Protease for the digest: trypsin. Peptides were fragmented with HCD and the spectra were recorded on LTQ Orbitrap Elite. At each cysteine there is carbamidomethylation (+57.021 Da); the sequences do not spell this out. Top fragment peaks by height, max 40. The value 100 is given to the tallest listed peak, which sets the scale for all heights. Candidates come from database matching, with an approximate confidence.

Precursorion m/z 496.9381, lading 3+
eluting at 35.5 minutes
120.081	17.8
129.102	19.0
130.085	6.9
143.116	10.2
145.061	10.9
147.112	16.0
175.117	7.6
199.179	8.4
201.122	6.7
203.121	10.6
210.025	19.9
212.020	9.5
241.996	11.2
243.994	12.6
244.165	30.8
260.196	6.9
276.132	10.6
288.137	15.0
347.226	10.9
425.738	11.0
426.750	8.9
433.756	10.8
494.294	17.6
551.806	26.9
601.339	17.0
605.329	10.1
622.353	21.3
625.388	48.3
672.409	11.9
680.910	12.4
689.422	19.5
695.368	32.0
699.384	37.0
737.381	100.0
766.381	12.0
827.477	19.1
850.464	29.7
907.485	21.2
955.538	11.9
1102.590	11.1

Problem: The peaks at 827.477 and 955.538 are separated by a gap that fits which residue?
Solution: The two peaks differ by 128.061; this matches glutamine (Q), residue mass 128.059.

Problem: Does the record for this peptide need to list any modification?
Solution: No modifications to list.

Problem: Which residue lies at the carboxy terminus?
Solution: It is lysine (K).

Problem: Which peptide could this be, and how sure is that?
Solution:
1. VGMVFQKPNPFPK, almost certain

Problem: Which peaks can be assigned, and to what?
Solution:
| m/z | ion |
|---|---|
| 120.081 | Imm-F |
| 129.102 | a2 |
| 130.085 | y1-NH3 |
| 147.112 | y1 |
| 244.165 | y2 |
| 288.137 | b3 |
| 551.806 | y9^2 |
| 601.339 | y10^2 |
| 695.368 | y12^2 |
| 699.384 | y6 |
| 827.477 | y7 |
| 955.538 | y8 |
| 1102.590 | y9 |
Likely also present: SGLDQFSIK [z=2] - b2 145.061, y2 260.196, y3 347.226, y4 494.294, y5 622.353, y6 737.381, y7 850.464, y8 907.485